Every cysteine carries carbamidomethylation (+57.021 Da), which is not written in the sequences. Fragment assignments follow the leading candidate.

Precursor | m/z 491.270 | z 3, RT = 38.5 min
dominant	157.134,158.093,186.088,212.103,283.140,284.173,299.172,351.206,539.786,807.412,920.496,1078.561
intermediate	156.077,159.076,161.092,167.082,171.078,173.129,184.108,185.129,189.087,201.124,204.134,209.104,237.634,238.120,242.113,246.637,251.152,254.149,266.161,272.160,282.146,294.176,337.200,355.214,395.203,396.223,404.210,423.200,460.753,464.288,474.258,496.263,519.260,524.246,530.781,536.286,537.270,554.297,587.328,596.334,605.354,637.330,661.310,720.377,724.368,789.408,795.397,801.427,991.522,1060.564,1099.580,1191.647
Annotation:
161.092,a2
171.078,b2-H2O
189.087,b2
204.134,y2
242.113,b3-H2O
351.206,y3
464.288,y4
801.427,y7
1099.580,y10
Best hit: TSAINALAHELFGK (0.90)
Molecular formula: C66H106N18O20 | Cleavages seen: 6 of 13 | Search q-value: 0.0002

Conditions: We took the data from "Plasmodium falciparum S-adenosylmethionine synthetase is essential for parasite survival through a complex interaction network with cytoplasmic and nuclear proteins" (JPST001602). Experimental condition: organism: Plasmodium falciparum; strain: NF54; extract: streptavidin pull-down of biotinylated proteins; method: nanoLC-MS/MS Orbitrap Exploris 480 DDA positive mode. For digestion, trypsin was used. Tandem mass spectra were obtained by HCD.